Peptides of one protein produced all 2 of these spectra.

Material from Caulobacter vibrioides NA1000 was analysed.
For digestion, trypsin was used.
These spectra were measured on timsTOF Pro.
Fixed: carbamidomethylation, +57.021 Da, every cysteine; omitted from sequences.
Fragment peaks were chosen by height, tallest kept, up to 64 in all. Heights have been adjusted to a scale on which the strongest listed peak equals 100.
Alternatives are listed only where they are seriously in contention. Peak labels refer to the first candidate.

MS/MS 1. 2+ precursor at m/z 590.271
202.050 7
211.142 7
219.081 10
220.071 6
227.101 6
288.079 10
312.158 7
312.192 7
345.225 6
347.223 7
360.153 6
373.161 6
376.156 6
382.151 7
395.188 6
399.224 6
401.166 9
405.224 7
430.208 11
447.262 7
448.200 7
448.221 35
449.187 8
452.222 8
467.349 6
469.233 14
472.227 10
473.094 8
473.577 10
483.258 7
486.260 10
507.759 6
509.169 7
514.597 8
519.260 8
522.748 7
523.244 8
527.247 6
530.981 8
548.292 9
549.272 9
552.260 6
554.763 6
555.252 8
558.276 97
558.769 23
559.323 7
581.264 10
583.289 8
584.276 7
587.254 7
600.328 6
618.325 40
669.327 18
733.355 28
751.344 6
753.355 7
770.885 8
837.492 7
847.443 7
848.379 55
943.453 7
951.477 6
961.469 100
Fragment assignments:
219.08  b2
376.16  internal-M(+15.99)LD
401.17  internal-LDDG
430.21  y3-H2O
448.22  y3
472.23  y8-H2O 2+
554.76  y9 2+
558.28  prec-CH4SO 2+
581.26  prec-H2O 2+
618.33  y5
733.36  y6
848.38  y7
943.45  y8-H2O
961.47  y8
Possible peptides:
1) AM(+15.99)LDDGLWDK [99%]

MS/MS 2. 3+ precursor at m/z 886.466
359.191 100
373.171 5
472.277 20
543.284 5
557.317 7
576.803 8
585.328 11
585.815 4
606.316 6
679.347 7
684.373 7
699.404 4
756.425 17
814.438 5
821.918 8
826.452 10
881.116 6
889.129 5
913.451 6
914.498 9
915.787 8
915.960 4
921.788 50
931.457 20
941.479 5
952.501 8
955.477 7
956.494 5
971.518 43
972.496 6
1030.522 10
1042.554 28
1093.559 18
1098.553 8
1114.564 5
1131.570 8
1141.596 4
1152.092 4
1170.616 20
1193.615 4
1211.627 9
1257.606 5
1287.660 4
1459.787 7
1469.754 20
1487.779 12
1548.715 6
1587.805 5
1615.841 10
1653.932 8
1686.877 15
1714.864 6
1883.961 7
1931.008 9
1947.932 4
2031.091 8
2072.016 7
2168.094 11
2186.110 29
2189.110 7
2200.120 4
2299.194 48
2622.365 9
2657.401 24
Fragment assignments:
359.19  y3
373.17  b3
472.28  y4
576.80  y12-H2O 2+
585.82  y12 2+
699.40  y6
756.43  y7
814.44  y17 2+
913.45  b9-H2O
914.50  y9
915.96  b19 2+
931.46  b9
971.52  y10
1030.52  b10
1042.55  y11
1093.56  b23 2+
1131.57  b11
1141.60  b24-NH3 2+
1170.62  y12
1287.66  b13
1459.79  a15
1469.75  b15-H2O
1487.78  b15
1615.84  b16
1686.88  b17
1883.96  b20-H2O
2168.09  b23-H2O
2186.11  b23
2299.19  b24
Possible peptides:
1) EKDPSAFGVVTVGSIQAGSAGNIIPDK [99%]

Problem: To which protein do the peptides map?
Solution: N-acyl-L-amino acid amidohydrolase (CCNA_02900, A0A0H3CBR1).

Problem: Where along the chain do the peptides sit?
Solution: AMLDDGLWDK (180-189), EKDPSAFGVVTVGSIQAGSAGNIIPDK (262-288).

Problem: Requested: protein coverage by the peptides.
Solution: 8%, that is 37 of 437 residues.